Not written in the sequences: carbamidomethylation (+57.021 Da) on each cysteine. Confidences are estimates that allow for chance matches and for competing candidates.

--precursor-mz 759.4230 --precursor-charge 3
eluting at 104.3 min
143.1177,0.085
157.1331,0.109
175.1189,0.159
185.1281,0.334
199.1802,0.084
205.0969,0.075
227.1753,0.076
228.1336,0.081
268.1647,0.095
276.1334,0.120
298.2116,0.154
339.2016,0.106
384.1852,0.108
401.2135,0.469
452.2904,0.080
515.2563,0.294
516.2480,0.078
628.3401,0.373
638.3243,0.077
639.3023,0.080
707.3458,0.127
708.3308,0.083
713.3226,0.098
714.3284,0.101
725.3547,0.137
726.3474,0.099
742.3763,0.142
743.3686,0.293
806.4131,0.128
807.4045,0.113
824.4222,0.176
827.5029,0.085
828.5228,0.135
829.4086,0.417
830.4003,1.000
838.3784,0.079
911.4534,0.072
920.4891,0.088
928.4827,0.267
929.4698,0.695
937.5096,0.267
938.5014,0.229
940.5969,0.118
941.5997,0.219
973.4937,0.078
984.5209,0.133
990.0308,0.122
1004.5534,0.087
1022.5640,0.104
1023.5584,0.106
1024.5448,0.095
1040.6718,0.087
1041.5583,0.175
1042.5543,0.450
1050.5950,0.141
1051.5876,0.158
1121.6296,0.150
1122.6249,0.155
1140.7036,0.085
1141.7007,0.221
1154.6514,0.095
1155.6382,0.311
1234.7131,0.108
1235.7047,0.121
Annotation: 175.1189 is y1 | 401.2135 is y3 | 515.2563 is y4 | 628.3401 is y5 | 743.3686 is y6 | 830.4003 is y7 | 929.4698 is y8 | 1042.5543 is y9 | 1155.6382 is y10 | 990.0308 is y20^2+ | 185.1281 is b2 | 298.2116 is b3 | 452.2904 is b5 | 1022.5640 is b12 | 1121.6296 is b13 | 1234.7131 is b14 | 384.1852 is y3-NH3 | 725.3547 is y6-H2O | 726.3474 is y6-NH3 | 911.4534 is y8-H2O | 1024.5448 is y9-H2O | 1004.5534 is b12-H2O | 157.1331 is a2 | 199.1802 is internal-LL-CO | 227.1753 is internal-LL | 228.1336 is internal-LN | 268.1647 is internal-IPG | 339.2016 is internal-AIPG | 1023.5584 is b12 isotope | 1122.6249 is b13 isotope
Matches:
* IAIPGLAGAGNSVLLVSN[Deamidated]LNPER	confident
PTMs: deamidation on N18
Molecular formula: C100H170N28O32
Precursor error: -2.8 ppm
Matched intensity: 58%
Residues whose order the peaks leave open: I1-A2, P4-G5, L6-S12, P21-E22

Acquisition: The sample analysed here came from Homo sapiens. Conditions of this sample: strain: NB4; material: cells; medium: RPMI-1640; method: label-free nanoLC-MS/MS, Q Exactive, Top10 HCD. Enzyme used for proteolysis: trypsin. Spectra were acquired by HCD fragmentation.